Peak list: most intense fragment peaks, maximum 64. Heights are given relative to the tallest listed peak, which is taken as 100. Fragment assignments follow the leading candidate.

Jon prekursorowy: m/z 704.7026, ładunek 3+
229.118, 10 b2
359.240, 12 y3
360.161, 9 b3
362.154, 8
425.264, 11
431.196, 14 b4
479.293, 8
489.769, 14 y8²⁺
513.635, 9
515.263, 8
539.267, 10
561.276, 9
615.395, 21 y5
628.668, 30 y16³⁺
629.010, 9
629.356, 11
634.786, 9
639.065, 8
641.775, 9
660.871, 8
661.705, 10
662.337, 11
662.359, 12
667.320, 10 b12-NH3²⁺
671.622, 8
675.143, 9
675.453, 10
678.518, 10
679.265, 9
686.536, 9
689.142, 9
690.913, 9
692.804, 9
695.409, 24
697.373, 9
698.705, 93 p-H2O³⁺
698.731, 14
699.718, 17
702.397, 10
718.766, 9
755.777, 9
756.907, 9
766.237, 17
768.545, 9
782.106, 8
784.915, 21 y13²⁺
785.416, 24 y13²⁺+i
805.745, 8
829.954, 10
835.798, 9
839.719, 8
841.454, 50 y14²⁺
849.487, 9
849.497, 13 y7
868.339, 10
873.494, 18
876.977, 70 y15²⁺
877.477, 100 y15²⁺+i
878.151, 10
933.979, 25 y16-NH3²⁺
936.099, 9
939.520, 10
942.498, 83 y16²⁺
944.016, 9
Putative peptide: EVMAIGRTFEESFQKALR 0.90
Theoretical neutral mass: 2111.0834 Da; Mass error: +1.2 ppm; Share of listed intensity explained: 56%; Bond coverage: 8 of 17; Protein's organism: Mus musculus; Residues the ladder does not order: E1-V2, G6-E10, S12-F13, Q14-K15, A16-R18

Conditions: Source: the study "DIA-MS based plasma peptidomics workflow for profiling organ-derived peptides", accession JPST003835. The sample originates from Mus musculus. The study builds a DIA-MS peptidomics workflow for mouse plasma, using organ-derived peptides to make empirical spectral libraries. Peptide extracts from plasma and eleven organs were acquired by DDA and DIA, used to build libraries, and then applied to plasma DIA data. No protease was used to prepare these peptides. Spectrometer: timsTOF HT.